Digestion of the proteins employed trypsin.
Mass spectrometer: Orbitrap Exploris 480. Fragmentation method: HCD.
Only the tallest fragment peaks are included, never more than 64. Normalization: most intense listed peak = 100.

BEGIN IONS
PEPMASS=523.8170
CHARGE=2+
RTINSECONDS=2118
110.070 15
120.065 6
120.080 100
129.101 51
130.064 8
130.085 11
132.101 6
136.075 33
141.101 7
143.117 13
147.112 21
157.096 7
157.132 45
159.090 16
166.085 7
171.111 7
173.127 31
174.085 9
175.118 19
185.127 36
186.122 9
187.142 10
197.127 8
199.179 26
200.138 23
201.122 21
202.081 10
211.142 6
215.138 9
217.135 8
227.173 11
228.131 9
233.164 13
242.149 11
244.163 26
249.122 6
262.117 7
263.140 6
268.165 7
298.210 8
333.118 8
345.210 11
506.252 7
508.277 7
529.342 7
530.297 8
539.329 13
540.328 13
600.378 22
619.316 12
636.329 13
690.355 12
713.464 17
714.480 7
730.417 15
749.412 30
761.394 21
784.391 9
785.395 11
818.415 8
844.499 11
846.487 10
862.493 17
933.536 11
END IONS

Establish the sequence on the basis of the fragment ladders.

Given a precursor m/z of 523.8170 and a charge of 2+, the neutral mass equals 1045.619 Da.

For the y series, read from the C-terminus and start from water plus a proton (19.018):
y1 147.112: +128.094 = K
y2 244.163: +97.051 = P
y3 345.210: +101.047 = T
y4 508.277: +163.067 = Y
y5 636.329: +128.052 = Q
y6 749.412: +113.083 = L/I
y7 862.493: +113.081 = L/I
y8 933.536: +71.043 = A
From the final y ion to the full peptide (MH+): 113.09 = L/I

Reading from the N-terminal end, the b series starts at a proton (1.007):
b2 185.127: +184.120 = maybe A + L/I; order not shown
b3 298.210: +113.083 = L/I

The match is LAILQYTPK (calculated mass 1045.617 Da). Caveat: nothing in these steps tells L from I.

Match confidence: 99%
Assigned peaks: {"129.101": "y1-H2O+", "130.085": "y1-NH3+", "136.075": "imm(Y)", "147.112": "y1+", "157.132": "a2+", "185.127": "b2+", "244.163": "y2+", "298.210": "b3+", "345.210": "y3+", "508.277": "y4+", "636.329": "y5+", "749.412": "y6+", "862.493": "y7+", "933.536": "y8+"}